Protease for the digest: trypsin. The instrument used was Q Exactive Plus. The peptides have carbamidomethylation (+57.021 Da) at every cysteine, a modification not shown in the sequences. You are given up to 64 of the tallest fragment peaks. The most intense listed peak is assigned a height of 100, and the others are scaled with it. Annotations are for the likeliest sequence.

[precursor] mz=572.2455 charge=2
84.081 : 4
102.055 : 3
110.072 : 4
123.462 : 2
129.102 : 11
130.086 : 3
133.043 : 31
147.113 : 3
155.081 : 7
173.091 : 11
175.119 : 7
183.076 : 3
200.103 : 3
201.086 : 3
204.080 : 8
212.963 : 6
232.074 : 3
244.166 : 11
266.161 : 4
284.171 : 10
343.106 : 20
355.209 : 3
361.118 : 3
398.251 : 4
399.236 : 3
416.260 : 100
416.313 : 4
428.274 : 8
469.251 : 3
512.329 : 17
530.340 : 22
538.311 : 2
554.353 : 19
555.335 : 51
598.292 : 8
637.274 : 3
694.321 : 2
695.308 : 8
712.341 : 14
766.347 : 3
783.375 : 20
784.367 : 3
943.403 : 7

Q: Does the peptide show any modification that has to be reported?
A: No, nothing to report.

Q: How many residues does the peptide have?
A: Residues: 10.

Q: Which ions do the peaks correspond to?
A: 147.11 [y1 +K]; 284.17 [y2 +H]; 355.21 [y3 +A]; 469.25 [y4 +N]; 598.29 [y5 +E]; 712.34 [y6 +N]; 783.38 [y7 +A]; 943.40 [y8 +C]; 201.09 [b2 +EA]; 361.12 [b3 +C]; 129.10 [y1-H2O]; 130.09 [y1-NH3]; 266.16 [y2-H2O]; 694.32 [y6-H2O]; 695.31 [y6-NH3]; 766.35 [y7-NH3]; 183.08 [b2-H2O]; 343.11 [b3-H2O]; 102.06 [a1]; 173.09 [a2]; 84.08 [imm(K-NH3)]; 110.07 [imm(H)]; 133.04 [imm(C(cam))]

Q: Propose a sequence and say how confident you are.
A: EACANENAHK - 99%

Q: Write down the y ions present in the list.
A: y1, y2, y3, y4, y5, y6, y7 and y8.

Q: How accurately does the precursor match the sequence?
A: m/z calculated: 572.2460. Resulting error: -0.9 ppm.

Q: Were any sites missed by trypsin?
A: Count: 0.

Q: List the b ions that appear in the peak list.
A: b2 and b3.